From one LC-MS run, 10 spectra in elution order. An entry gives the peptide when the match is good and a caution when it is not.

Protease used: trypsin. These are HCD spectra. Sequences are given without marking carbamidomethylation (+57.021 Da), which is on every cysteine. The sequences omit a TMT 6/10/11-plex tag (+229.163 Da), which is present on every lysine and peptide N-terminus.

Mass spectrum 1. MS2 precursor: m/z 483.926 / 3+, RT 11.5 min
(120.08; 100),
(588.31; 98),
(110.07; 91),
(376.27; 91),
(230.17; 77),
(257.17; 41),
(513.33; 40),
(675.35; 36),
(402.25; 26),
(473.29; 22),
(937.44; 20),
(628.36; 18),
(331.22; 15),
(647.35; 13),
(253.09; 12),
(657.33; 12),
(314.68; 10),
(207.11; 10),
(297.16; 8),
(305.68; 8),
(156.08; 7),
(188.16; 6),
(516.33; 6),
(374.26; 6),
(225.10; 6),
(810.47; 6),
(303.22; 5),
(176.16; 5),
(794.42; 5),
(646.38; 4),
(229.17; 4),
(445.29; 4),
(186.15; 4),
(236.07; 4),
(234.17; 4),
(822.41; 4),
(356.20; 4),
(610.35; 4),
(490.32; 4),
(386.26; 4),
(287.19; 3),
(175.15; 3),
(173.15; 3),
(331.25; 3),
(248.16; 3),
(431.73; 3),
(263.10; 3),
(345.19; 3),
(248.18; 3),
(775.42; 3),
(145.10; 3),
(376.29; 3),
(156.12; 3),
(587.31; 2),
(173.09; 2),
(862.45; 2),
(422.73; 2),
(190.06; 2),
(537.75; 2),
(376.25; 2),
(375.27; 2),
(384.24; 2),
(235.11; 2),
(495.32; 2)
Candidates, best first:
* TAADSFDHK: 99%
Explained peaks: 120.08 is F immonium | 588.31 is b4 | 110.07 is H immonium | 376.27 is y1 | 230.17 is whole tag | 257.17 is y2^2 | 513.33 is y2 | 675.35 is b5 | 402.25 is b2 | 473.29 is b3 | 937.44 is b7 | 628.36 is y3 | 331.22 is b1 | 647.35 is a5 | 253.09 is internal DH | 657.33 is b5-H2O | 314.68 is y3^2 | 207.11 is internal SF-CO | 305.68 is y3-H2O^2 | 374.26 is a2 | 225.10 is internal DH-CO | 303.22 is a1 | 794.42 is a6 | 445.29 is a3 | 822.41 is b6 | 610.35 is y3-H2O | 431.73 is y5^2 | 263.10 is internal FD | 775.42 is y4 | 862.45 is y5 | 422.73 is y5-H2O^2 | 537.75 is b8^2 | 384.24 is b2-H2O | 235.11 is internal SF | 495.32 is y2-H2O

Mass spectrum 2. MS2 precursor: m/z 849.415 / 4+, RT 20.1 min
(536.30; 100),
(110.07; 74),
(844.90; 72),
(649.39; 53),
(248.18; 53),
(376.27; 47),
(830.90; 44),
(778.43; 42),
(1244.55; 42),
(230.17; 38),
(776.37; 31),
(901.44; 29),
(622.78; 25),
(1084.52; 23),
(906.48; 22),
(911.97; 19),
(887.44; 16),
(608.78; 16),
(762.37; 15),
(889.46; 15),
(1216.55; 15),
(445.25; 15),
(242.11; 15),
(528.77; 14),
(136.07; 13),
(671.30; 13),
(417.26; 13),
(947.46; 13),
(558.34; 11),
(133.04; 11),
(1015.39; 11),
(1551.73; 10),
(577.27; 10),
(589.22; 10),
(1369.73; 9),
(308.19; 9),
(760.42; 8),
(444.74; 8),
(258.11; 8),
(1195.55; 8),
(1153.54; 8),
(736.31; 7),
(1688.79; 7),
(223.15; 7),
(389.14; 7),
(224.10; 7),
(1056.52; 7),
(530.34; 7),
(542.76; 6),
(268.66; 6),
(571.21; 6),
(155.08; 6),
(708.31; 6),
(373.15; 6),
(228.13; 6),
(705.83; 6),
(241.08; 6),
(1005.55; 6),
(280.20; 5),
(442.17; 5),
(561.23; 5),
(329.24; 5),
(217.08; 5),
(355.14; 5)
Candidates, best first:
* QN[Ammonia-loss]YLSEHCPPLHIPGSMSEVQELCK: 50%
* Q[Ammonia-loss]NYLSEHCPPLHIPGSMSEVQELCK: 20%
* another sequence or form: 30%
Explained peaks, taking the likeliest candidate: 536.30 is y2 | 110.07 is H immonium | 844.90 is b12^2 | 649.39 is y3 | 376.27 is y1 | 778.43 is y4 | 1244.55 is b8 | 230.17 is whole tag | 776.37 is b11^2 | 901.44 is b13^2 | 622.78 is b8^2 | 1084.52 is b7 | 906.48 is y5 | 889.46 is y5-NH3 | 1216.55 is a8 | 445.25 is internal PPLH | 242.11 is internal PGS | 136.07 is Y immonium | 671.30 is b9^2 | 947.46 is b6 | 558.34 is internal PPLHI | 133.04 is C(cam) immonium | 1551.73 is b11 | 589.22 is internal PGSMSE | 308.19 is internal PPL | 760.42 is y4-H2O | 444.74 is y5-H2O^2 | 258.11 is internal QE | 1195.55 is b19^2 | 1688.79 is b12 | 224.10 is internal PGS-H2O | 1056.52 is a7 | 542.76 is b7^2 | 268.66 is y2^2 | 155.08 is internal PG | 373.15 is internal PGSM | 228.13 is internal VQ | 1005.55 is y6 | 217.08 is internal SE | 355.14 is internal CPP

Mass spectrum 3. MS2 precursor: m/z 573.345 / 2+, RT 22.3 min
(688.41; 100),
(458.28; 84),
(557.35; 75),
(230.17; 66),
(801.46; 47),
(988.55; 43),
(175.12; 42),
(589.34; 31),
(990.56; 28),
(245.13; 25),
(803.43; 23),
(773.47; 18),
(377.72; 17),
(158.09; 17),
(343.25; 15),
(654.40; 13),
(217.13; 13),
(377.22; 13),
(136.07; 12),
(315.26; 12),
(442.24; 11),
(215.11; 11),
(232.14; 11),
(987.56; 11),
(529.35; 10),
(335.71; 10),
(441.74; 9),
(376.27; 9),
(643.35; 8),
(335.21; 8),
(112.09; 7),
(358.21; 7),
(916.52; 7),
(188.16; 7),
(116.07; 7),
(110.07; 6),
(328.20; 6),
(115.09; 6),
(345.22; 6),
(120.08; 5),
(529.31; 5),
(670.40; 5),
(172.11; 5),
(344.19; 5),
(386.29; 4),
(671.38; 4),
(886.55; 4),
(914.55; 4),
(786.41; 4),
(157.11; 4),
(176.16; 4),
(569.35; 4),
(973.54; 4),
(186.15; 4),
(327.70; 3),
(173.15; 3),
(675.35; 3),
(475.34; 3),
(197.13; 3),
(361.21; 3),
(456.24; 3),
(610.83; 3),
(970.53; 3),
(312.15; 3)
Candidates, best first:
* IDVPFIGR: 99%
Explained peaks: 688.41 is y6 | 458.28 is b2 | 557.35 is b3 | 230.17 is whole tag | 801.46 is b5 | 175.12 is y1 | 589.34 is y5 | 245.13 is internal PF | 803.43 is y7 | 773.47 is a5 | 158.09 is y1-NH3 | 343.25 is b1 | 654.40 is b4 | 217.13 is internal PF-CO | 315.26 is a1 | 215.11 is y2-NH3 | 232.14 is y2 | 529.35 is a3 | 112.09 is R-NH3 immonium | 358.21 is internal PFI | 328.20 is y3-NH3 | 345.22 is y3 | 120.08 is F immonium | 344.19 is internal VPF | 671.38 is y6-NH3 | 886.55 is a6 | 914.55 is b6 | 786.41 is y7-NH3 | 157.11 is y1-H2O | 197.13 is internal VP | 312.15 is internal DVP

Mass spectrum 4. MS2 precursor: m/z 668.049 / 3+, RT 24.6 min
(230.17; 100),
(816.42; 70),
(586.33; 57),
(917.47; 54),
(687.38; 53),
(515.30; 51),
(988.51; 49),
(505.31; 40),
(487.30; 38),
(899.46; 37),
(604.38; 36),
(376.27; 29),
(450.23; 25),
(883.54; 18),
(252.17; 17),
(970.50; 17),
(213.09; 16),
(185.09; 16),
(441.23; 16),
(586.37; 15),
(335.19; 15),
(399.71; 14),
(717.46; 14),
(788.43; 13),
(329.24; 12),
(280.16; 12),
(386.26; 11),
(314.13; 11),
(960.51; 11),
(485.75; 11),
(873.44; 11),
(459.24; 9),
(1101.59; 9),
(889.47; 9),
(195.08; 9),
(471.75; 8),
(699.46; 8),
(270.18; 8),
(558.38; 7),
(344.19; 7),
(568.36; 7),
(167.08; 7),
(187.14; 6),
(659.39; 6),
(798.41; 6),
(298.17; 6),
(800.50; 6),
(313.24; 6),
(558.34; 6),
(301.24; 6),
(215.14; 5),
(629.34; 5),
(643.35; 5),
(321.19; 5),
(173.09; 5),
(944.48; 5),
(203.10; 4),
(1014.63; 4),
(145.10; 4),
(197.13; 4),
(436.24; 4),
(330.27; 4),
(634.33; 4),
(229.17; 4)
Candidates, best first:
* VGEATETALTT[Dehydrated]LVEK: 75%
* VGEATETALT[Dehydrated]TLVEK: 15%
Explained peaks, taking the likeliest candidate: 230.17 is whole tag | 816.42 is b6 | 586.33 is b4 | 917.47 is b7 | 687.38 is b5 | 515.30 is b3 | 988.51 is b8 | 505.31 is y2 | 487.30 is a3 | 899.46 is b7-H2O | 604.38 is y3 | 376.27 is y1 | 883.54 is y6-H2O | 970.50 is b8-H2O | 185.09 is internal TT[Dehydrated] | 586.37 is y3-H2O | 717.46 is y4 | 788.43 is a6 | 329.24 is b1 | 280.16 is internal LTT[Dehydrated]-H2O | 386.26 is b2 | 960.51 is a8 | 1101.59 is b9 | 889.47 is a7 | 699.46 is y4-H2O | 167.08 is internal TT[Dehydrated]-H2O | 187.14 is internal LT-CO | 659.39 is a5 | 798.41 is b6-H2O | 298.17 is internal LTT[Dehydrated] | 800.50 is y5 | 558.34 is a4 | 301.24 is a1 | 215.14 is internal LT | 173.09 is internal AT | 1014.63 is y7 | 145.10 is internal AT-CO | 197.13 is internal T[Dehydrated]L

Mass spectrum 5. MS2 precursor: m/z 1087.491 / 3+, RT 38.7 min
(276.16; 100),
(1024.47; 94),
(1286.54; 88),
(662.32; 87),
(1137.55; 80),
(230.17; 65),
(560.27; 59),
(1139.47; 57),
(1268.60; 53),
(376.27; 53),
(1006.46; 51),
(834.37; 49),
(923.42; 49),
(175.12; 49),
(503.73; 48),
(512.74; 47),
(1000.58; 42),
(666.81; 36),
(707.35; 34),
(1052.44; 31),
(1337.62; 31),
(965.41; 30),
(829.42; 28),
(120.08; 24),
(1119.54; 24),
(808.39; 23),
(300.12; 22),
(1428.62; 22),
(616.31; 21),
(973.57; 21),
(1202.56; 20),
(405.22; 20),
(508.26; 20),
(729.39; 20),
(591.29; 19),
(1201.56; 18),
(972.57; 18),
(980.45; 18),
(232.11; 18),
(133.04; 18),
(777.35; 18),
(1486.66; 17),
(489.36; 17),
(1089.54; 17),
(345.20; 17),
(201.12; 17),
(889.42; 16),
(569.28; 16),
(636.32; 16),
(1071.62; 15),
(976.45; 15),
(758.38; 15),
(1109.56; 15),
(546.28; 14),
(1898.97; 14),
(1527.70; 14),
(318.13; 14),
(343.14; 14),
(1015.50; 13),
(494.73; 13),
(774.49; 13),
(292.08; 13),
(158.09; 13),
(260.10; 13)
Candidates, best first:
* YDQATDTIM[Oxidation]CVTESIFSSMGDAGEMVR with an M+1 precursor: 90%
Explained peaks: 1024.47 is b7 | 1286.54 is y12 | 662.32 is y6 | 1137.55 is b8 | 230.17 is whole tag | 1139.47 is y11 | 1006.46 is b7-H2O | 834.37 is y8 | 923.42 is b6 | 175.12 is y1 | 707.35 is b4 | 1052.44 is y10 | 965.41 is y9 | 120.08 is F immonium | 1119.54 is b8-H2O | 808.39 is b5 | 300.12 is internal TDT-H2O | 405.22 is y3 | 508.26 is b2 | 591.29 is y5 | 232.11 is internal CV-CO | 133.04 is C(cam) immonium | 777.35 is y7 | 1486.66 is y14 | 201.12 is internal VT | 636.32 is b3 | 1109.56 is a8 | 318.13 is internal TDT | 158.09 is y1-NH3 | 260.10 is internal CV

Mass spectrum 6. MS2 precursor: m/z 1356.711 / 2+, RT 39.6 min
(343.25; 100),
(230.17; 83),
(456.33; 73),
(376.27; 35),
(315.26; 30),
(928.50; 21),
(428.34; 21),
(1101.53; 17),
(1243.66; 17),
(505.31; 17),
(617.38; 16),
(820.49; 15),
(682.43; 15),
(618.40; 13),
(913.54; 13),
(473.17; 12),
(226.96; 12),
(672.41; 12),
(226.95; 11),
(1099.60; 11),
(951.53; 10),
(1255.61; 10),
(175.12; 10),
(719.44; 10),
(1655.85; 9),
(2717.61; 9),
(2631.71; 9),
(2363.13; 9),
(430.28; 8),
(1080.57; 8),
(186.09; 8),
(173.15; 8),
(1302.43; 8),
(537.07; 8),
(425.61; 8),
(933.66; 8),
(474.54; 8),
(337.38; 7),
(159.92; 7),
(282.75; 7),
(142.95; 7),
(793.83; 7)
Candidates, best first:
* LIPEMDQVFTEVEMTTLEK with an M+1 precursor: 55%
* LIPEMDQIFTDVEMTTLEK with an M+1 precursor: 35%
Explained peaks, taking the likeliest candidate: 343.25 is b1 | 230.17 is whole tag | 456.33 is b2 | 376.27 is y1 | 315.26 is a1 | 928.50 is b6 | 428.34 is a2 | 505.31 is y2 | 820.49 is y5 | 682.43 is b4 | 618.40 is y3 | 473.17 is internal PEMD | 951.53 is y6 | 719.44 is y4 | 1655.85 is y12 | 1080.57 is y7

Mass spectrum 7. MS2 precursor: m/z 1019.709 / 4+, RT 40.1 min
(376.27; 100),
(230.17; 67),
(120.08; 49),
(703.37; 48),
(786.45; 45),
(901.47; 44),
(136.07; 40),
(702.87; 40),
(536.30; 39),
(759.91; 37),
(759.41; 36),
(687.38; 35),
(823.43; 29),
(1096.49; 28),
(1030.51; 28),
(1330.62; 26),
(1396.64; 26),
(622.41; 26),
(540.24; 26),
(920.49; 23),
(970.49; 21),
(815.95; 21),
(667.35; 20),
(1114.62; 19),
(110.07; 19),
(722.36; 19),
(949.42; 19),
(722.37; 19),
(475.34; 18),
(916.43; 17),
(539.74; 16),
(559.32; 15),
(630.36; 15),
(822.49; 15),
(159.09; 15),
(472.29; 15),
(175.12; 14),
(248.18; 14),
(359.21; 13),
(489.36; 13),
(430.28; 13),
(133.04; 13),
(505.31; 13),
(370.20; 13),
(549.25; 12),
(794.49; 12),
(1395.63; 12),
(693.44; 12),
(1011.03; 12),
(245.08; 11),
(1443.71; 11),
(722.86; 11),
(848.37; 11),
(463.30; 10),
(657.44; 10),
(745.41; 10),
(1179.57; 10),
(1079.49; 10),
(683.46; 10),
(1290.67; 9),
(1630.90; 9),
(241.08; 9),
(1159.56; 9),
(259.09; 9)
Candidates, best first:
* EISAGVDEEGNIYLGFDCQEM[Oxidation]TDASQFTWCK with an M+1 precursor: 95%
Explained peaks: 376.27 is y1 | 230.17 is whole tag | 120.08 is F immonium | 786.45 is b6 | 901.47 is b7 | 136.07 is Y immonium | 536.30 is y2 | 687.38 is b5 | 823.43 is y4 | 1030.51 is b8 | 1330.62 is b11 | 970.49 is y5 | 722.37 is y3 | 559.32 is b3 | 630.36 is b4 | 159.09 is W immonium | 472.29 is b2 | 359.21 is b1 | 133.04 is C(cam) immonium | 245.08 is internal DE | 1443.71 is b12 | 241.08 is internal EE-H2O | 1159.56 is b9 | 259.09 is internal EE

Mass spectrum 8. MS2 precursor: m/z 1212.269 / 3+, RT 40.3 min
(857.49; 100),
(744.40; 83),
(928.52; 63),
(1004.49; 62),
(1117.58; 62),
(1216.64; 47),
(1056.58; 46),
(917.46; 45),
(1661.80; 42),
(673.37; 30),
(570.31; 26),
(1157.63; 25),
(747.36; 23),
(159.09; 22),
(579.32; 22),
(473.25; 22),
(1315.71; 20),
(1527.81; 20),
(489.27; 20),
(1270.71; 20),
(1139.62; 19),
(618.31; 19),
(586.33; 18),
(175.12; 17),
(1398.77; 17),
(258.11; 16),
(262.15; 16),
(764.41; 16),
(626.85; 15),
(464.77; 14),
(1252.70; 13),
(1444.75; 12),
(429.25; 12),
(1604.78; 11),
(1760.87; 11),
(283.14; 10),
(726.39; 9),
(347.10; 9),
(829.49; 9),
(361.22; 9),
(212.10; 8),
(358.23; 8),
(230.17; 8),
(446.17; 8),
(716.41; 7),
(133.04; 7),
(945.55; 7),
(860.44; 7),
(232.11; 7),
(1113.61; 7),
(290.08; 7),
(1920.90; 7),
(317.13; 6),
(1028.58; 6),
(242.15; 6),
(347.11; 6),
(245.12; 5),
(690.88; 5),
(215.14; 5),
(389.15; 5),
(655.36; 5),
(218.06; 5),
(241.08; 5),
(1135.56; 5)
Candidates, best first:
* QDLSAIAQTLQEWCVGCEVVLSGIEEQVSR with an M+1 precursor: 99%
Explained peaks: 857.49 is b6 | 744.40 is b5 | 928.52 is b7 | 1004.49 is y9 | 1117.58 is y10 | 1216.64 is y11 | 1056.58 is b8 | 917.46 is y8 | 1661.80 is y15 | 673.37 is b4 | 1157.63 is b9 | 747.36 is y6 | 159.09 is W immonium | 473.25 is b2 | 1315.71 is y12 | 1527.81 is b12 | 489.27 is y4 | 1270.71 is b10 | 1139.62 is b9-H2O | 618.31 is y5 | 586.33 is b3 | 175.12 is y1 | 1398.77 is b11 | 258.11 is internal QE | 262.15 is y2 | 1252.70 is b10-H2O | 1444.75 is y13 | 1604.78 is y14 | 1760.87 is y16 | 726.39 is b5-H2O | 347.10 is internal GCE | 829.49 is a6 | 361.22 is y3 | 358.23 is b1 | 230.17 is whole tag | 446.17 is internal VGCE | 716.41 is a5 | 133.04 is C(cam) immonium | 860.44 is y7 | 290.08 is internal CE | 1920.90 is y17 | 317.13 is internal CVG | 1028.58 is a8 | 242.15 is internal LQ | 347.11 is internal WC | 245.12 is y2-NH3 | 215.14 is internal TL | 389.15 is internal CEV | 655.36 is b4-H2O | 218.06 is internal GC

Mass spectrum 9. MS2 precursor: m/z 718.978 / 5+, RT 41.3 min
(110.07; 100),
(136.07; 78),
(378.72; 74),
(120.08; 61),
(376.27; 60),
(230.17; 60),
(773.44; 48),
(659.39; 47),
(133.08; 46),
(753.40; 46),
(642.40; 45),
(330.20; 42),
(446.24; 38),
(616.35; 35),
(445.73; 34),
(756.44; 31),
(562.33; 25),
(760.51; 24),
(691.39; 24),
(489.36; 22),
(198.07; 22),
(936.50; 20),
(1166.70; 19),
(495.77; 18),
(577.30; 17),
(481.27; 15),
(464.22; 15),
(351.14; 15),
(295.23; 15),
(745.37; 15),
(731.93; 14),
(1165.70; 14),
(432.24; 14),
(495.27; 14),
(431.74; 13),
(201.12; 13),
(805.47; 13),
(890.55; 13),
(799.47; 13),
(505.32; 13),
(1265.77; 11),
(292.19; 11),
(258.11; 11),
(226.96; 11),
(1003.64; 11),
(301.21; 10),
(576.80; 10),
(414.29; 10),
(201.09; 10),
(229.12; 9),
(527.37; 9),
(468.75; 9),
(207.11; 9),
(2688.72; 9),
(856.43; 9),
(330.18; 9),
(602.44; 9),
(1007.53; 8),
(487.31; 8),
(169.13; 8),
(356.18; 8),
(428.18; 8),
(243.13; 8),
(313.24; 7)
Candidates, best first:
* ALIDMYAEGVADLDEIVLHYPYIPPGEK with an M+1 precursor: 90%
Explained peaks: 110.07 is H immonium | 136.07 is Y immonium | 378.72 is y5^2 | 376.27 is y1 | 230.17 is whole tag | 773.44 is b5 | 659.39 is y4 | 642.40 is b4 | 330.20 is y4^2 | 756.44 is y5 | 562.33 is y3 | 936.50 is b6 | 201.12 is internal ID-CO | 505.32 is y2 | 258.11 is internal AEG | 301.21 is b1 | 414.29 is b2 | 201.09 is internal AE | 229.12 is internal ID | 527.37 is b3 | 1007.53 is b7 | 487.31 is y2-H2O | 243.13 is internal EI

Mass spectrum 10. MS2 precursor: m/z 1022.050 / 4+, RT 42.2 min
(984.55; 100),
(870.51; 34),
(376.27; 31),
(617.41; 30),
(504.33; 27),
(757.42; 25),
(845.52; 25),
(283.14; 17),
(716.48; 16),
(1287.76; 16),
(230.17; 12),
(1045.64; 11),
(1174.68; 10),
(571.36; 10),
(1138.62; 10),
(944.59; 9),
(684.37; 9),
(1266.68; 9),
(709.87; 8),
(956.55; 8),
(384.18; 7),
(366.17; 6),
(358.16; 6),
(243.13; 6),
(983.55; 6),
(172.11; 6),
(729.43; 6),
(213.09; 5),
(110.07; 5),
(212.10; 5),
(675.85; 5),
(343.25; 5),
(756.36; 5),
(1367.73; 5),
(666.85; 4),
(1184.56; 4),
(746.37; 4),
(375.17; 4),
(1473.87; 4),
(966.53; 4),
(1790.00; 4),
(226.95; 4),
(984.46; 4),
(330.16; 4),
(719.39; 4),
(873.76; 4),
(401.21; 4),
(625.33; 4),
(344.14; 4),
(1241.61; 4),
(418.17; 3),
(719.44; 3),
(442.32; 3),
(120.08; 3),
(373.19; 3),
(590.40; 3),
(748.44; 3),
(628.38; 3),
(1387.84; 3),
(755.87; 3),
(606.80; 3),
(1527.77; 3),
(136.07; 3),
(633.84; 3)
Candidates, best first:
* LVEGEINPGQTCLVIEDVVTSGASVLETVEVLQK with an M+1 precursor: 99%
Explained peaks: 984.55 is b7 | 870.51 is b6 | 376.27 is y1 | 617.41 is y3 | 504.33 is y2 | 757.42 is b5 | 845.52 is y5 | 283.14 is internal PGQ | 716.48 is y4 | 1287.76 is y9 | 230.17 is whole tag | 1045.64 is y7 | 1174.68 is y8 | 571.36 is b3 | 1138.62 is b9 | 944.59 is y6 | 1266.68 is b10 | 956.55 is a7 | 384.18 is internal PGQT | 358.16 is internal IED | 243.13 is internal EI | 729.43 is a5 | 212.10 is internal NP | 343.25 is b1 | 1367.73 is b11 | 375.17 is internal TCL | 1473.87 is y11 | 966.53 is b7-H2O | 1790.00 is y15 | 330.16 is internal ETV | 344.14 is internal EDV | 442.32 is b2 | 373.19 is internal CLV | 628.38 is b4 | 1527.77 is b12